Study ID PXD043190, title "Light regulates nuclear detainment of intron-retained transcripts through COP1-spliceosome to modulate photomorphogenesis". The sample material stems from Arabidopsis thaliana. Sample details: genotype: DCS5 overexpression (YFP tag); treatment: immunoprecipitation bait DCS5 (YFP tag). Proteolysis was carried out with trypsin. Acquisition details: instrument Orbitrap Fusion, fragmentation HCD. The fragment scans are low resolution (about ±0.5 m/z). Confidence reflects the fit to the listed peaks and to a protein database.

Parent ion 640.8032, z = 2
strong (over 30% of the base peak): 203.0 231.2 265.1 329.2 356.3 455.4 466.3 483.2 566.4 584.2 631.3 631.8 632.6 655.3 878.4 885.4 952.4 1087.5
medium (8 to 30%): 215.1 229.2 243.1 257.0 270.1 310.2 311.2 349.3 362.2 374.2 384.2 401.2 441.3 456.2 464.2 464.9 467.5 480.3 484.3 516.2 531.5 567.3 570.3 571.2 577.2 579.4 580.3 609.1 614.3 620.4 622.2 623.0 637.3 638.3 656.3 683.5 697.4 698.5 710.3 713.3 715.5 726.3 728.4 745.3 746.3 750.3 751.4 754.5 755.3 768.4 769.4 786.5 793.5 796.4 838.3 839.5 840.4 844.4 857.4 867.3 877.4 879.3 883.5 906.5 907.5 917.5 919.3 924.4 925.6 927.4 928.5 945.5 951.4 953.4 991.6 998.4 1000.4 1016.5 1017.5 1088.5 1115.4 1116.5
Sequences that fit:
#1 MVMPGDNVTAVF, firm
Mods: none | Calculated monoisotopic mass: 1279.5941 Da | Error: -1.7 ppm | Specificity: one end was not made by the enzyme | Order not shown by the fragments: M1-V2, P4-G5, T9-A10, V11-F12
Matched peaks: y2 +VF 265.1 | b2 +MV 231.2 | b3 +M 362.2 | b5 +PG 516.2 | b6 +D 631.3 | b7 +N 745.3 | b8 +V 844.4 | b10 +TA 1016.5 | b9-H2O 927.4 | b10-H2O 998.4 | a2 203.0 | p-H2O++ 631.8 | b7 M+1 746.3 | b9-H2O M+1 928.5 | b10 M+1 1017.5